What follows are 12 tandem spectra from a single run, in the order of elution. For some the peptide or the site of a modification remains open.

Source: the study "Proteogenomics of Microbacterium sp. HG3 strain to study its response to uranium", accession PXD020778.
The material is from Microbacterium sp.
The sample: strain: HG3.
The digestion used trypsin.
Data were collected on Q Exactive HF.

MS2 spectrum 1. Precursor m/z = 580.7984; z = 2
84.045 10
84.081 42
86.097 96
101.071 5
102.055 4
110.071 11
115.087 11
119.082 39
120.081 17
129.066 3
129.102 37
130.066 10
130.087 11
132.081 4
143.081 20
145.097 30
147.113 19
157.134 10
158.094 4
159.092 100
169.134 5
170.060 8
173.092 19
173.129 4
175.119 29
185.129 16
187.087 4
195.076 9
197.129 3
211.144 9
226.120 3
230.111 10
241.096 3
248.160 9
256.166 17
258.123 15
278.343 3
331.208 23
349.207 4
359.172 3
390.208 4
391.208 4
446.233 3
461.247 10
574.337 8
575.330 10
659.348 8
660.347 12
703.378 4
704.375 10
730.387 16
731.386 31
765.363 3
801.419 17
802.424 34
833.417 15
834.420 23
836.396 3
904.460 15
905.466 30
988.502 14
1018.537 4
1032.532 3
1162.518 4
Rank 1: TAWAANVDGVR selected as M+1 - 99%
Elemental formula: C50H78N16O16
Observed mass: 1159.582 Da (M+1 peak)
Order not shown by the fragments: T1-A2, N6-V7, G9-V10
Identified fragments: y1 (175.119), y3 (331.208), y4 (446.233), y6 (659.348), y7 (730.387), y8 (801.419), b2 (173.092), b3 (359.172), y1-NH3 (158.094), a2 (145.097), immonium W (159.092), y6 isotope (660.347), y7 isotope (731.386), y8 isotope (802.424)

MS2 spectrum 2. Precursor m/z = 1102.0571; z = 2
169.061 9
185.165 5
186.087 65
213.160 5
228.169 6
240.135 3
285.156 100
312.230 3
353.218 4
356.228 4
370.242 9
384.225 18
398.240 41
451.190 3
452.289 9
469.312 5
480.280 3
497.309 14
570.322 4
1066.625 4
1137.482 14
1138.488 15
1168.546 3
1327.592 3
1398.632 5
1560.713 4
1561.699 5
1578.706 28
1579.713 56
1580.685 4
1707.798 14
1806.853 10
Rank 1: GQVIVKPGSVTPHTDFEGTAY - 90%
Elemental formula: C99H151N25O32
Error: +1.8 ppm
Observed mass: 2202.100 Da
Order not shown by the fragments: G1-Q2, P7-T11, P12-Y21
Identified fragments: y10 (1137.482), y15 (1578.706), b2 (186.087), b3 (285.156), b4 (398.240), b5 (497.309), b11 (1066.625), b2-NH3 (169.061), b5-NH3 (480.280), a4 (370.242), a5 (469.312), internal-VI-CO (185.165), internal-VI (213.160), internal-VK (228.169), internal-VIV (312.230), y10 isotope (1138.488)

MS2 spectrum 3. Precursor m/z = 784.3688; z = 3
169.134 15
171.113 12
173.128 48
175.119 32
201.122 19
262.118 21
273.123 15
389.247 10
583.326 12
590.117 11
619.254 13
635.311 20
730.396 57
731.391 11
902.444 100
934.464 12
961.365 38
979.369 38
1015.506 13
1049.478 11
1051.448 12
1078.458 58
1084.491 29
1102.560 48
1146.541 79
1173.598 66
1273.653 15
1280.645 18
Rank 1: M[Oxidation]RAEDSEGSVVASLGDFGHLTR selected as M+1 - 90%
Elemental formula: C97H156N30O36S
Observed mass: 2350.085 Da (M+1 peak)
Order not shown by the fragments: M1-D5, S6-S9, S13-L14, G15-D16, G18-H19, L20-T21
Identified fragments: y1 (175.119), y3 (389.247), y5 (583.326), y6 (730.396), y8 (902.444), y10 (1102.560), y11 (1173.598), b5 (619.254), b9 (979.369), b10 (1078.458), b9-H2O (961.365), internal-VA (171.113), internal-SL-CO (173.128), internal-SL (201.122)

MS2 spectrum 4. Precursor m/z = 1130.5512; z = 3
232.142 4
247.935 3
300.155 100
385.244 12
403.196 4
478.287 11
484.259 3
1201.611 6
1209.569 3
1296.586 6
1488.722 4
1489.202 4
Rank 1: ALDIPAFSVQ[Deamidated]YHPEAAAGPHDANYLFDRFR - 25%; alternatively ALDIPAFSVQYHPEAAAGPHDANYLFDRFR selected as M+1 - 20%; alternatively ALDIPAFSVQYHPEAAAGPHDAN[Deamidated]YLFDRFR - 10%
Observed mass: 3388.632 Da
Identified fragments for the leading candidate: y3 (478.287), y9 (1201.611), y26 2+ (1489.202), b3 (300.155), internal-PAFS (403.196)

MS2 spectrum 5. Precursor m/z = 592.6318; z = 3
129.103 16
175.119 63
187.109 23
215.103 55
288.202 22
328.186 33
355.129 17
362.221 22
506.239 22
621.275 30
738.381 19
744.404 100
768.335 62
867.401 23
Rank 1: QNEVPAVAVVFDEAMR selected as M+1 - 90%
Elemental formula: C77H123N21O25S
Observed mass: 1774.874 Da (M+1 peak)
Order not shown by the fragments: Q1-V7, A8-V9, E13-M15
Identified fragments: y1 (175.119), y4 (506.239), y5 (621.275), y6 (768.335), y7 (867.401), b7 (738.381), b3-NH3 (355.129)

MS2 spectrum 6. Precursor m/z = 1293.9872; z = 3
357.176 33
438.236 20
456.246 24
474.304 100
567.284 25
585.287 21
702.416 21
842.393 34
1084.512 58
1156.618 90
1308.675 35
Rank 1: ELNVEAEGIEIGPAPVETVLSN[Deamidated]ELSMPIEDLDLSVR selected as M+1 - 45%; alternatively ELNVEAEGIEIGPAPVETVLSNELSMPIEDLDLSVR selected as M+2 - 15%
Observed mass: 3878.940 Da (M+1 peak)
Identified fragments for the leading candidate: y4 (474.304), y6 (702.416), y10 (1156.618), b3 (357.176), b4 (456.246), b5 (585.287), b8 (842.393), b10 (1084.512), b4-H2O (438.236), b5-H2O (567.284)

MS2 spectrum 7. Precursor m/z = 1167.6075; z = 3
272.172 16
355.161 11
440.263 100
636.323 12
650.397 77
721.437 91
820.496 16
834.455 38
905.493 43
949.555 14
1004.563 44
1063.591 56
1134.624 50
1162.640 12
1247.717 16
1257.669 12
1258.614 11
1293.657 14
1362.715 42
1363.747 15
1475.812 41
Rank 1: RAGHDVVVAVSAMGDTTDELLDLANEVAPIPAPR selected as M+1 - 99%
Elemental formula: C150H247N43O51S
Observed mass: 3499.801 Da (M+1 peak)
Order not shown by the fragments: R1-V6, S11-A12, G14-L20, P29-I30, P31-A32, P33-R34
Identified fragments: y2 (272.172), y4 (440.263), y6 (650.397), y7 (721.437), y8 (820.496), y9 (949.555), y10 (1063.591), y11 (1134.624), y12 (1247.717), y13 (1362.715), y14 (1475.812), b6 (636.323), b8 (834.455), b9 (905.493), b10 (1004.563), b12 (1162.640), b13 (1293.657)

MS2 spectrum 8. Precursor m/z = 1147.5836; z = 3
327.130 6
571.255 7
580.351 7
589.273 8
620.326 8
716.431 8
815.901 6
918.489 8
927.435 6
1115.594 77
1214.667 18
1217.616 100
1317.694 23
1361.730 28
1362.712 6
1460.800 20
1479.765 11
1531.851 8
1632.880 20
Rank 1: MTRPRLYSGM[Oxidation]QPSADSLQIGNYIGALLQWR selected as M+2 - 15%; alternatively M[Oxidation]TRPRLYSGMQPSADSLQIGNYIGALLQWR selected as M+2 - 10%; alternatively MTRPRLYSGM[Oxidation]QPSADSLQIGN[Deamidated]YIGALLQWR selected as M+1 - 5%
Observed mass: 3439.729 Da (M+2 peak)
Identified fragments for the leading candidate: y13 (1531.851), y20 2+ (1115.594), y22 2+ (1217.616), b7 (918.489)

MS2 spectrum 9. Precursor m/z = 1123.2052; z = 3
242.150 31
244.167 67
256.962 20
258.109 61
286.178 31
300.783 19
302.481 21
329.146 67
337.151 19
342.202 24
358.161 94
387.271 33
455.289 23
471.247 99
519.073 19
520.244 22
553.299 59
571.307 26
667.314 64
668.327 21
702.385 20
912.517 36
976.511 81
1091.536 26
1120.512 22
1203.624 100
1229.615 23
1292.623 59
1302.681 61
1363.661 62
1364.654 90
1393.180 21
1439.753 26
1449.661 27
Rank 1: VVSPSTPN[Deamidated]DAYWMIQEAIASNDPVIFM[Oxidation]EPK selected as M+1 - 65%; alternatively VVSPSTPNDAYWMIQEAIASNDPVIFM[Oxidation]EPK selected as M+2 - 15%; alternatively VVSPSTPNDAYWMIQ[Deamidated]EAIASNDPVIFM[Oxidation]EPK selected as M+1 - 10%
Observed mass: 3366.594 Da (M+1 peak)
Identified fragments for the leading candidate: y2 (244.167), y4 (520.244), y5 (667.314), y8 (976.511), y9 (1091.536), y11 (1292.623), y12 (1363.661), b3 (286.178), b6 (571.307), b13 (1449.661), y8-CH4SO (912.517), b6-H2O (553.299), internal-QEA (329.146), y12 isotope (1364.654)

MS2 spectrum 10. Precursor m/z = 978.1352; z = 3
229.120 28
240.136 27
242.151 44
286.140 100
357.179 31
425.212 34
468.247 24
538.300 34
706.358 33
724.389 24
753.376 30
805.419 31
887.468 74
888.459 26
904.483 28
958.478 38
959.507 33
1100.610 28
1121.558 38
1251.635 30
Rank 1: IQDIDLSSEM[Oxidation]QGSFLEYAYSVIYSR selected as M+2 - 90%
Elemental formula: C130H196N30O45S
Observed mass: 2931.384 Da (M+2 peak)
Order not shown by the fragments: I1-Q2, I4-E16, Y17-A18, S20-V21, Y23-R25
Identified fragments: y3 (425.212), y4 (538.300), y6 (724.389), y7 (887.468), y9 (1121.558), b2 (242.151), b3 (357.179)

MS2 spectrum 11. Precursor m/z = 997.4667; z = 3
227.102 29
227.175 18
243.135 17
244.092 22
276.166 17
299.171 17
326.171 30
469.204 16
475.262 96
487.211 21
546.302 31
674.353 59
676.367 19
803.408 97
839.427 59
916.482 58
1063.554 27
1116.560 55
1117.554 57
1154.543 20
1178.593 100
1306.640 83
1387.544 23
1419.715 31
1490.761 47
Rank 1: ADYM[Oxidation]GMLGTVMNSLALQDFLEQAGAATR - 35%; alternatively ADYMGM[Oxidation]LGTVMNSLALQDFLEQAGAATR - 30%; alternatively ADYMGMLGTVM[Oxidation]NSLALQDFLEQAGAATR - 20%
Observed mass: 2989.378 Da
Identified fragments for the leading candidate: y2 (276.166), y5 (475.262), y6 (546.302), y7 (674.353), y8 (803.408), y9 (916.482), y10 (1063.554), y11 (1178.593), y12 (1306.640), y13 (1419.715), y14 (1490.761), b13 (1387.544), internal-LE (243.135), internal-QD (244.092)

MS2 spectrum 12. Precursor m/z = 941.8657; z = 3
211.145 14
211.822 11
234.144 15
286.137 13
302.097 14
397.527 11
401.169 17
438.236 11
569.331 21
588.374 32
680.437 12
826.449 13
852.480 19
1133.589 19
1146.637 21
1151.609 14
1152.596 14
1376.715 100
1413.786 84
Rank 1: EAAALLAGLQMVAAVPAVSDSGLVAGLISK selected as M+1 - 60%
Observed mass: 2822.575 Da (M+1 peak)
Identified fragments: y2 (234.144), y6 (588.374), y12 (1146.637), y15 (1413.786), b6 (569.331), b5-H2O (438.236), b12-NH3 (1151.609)